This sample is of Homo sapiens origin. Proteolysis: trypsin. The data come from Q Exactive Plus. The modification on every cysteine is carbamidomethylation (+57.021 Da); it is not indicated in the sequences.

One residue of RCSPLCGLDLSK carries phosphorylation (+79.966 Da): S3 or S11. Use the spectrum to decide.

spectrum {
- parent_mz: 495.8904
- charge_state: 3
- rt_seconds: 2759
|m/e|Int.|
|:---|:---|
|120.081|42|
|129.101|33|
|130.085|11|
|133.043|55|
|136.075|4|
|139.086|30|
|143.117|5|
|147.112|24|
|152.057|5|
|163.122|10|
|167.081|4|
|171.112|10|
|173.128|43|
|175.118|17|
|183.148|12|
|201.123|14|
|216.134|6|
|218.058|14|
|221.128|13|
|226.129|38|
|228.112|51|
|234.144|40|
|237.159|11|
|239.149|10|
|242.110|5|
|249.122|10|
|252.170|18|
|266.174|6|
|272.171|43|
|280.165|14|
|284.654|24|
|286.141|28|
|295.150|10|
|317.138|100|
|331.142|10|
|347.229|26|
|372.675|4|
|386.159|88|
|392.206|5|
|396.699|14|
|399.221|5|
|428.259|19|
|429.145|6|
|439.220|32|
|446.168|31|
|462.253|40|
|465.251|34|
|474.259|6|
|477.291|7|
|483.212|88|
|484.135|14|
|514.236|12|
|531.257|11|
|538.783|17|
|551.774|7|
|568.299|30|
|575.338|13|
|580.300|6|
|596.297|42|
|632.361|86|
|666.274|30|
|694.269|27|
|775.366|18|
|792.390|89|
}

So it is S3: RCS(ph)PLCGLDLSK. A modification at S3 accounts for y2 at 234.144, y6 at 632.361 and y7 at 792.390, whereas one at S11 does not.

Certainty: firm, 99%
Peak annotations:
- y1-H2O, 129.10
- y1-NH3, 130.09
- imm. C(cam), 133.04
- internal GL-CO, 143.12
- y1, 147.11
- internal GL, 171.11
- internal LS-CO, 173.13
- internal LS, 201.12
- y2-H2O, 216.13
- internal CG, 218.06
- y2, 234.14
- b4-H3PO4++, 242.11
- internal GLD, 286.14
- b2, 317.14
- internal LCG, 331.14
- y3, 347.23
- b3-H3PO4, 386.16
- y7++, 396.70
- internal GLDL, 399.22
- internal CGLD, 446.17
- y4, 462.25
- b4-H3PO4, 483.21
- b3, 484.14
- y5, 575.34
- b5-H3PO4, 596.30
- y6, 632.36
- a5, 666.27
- b5, 694.27
- y7-NH3, 775.37
- y7, 792.39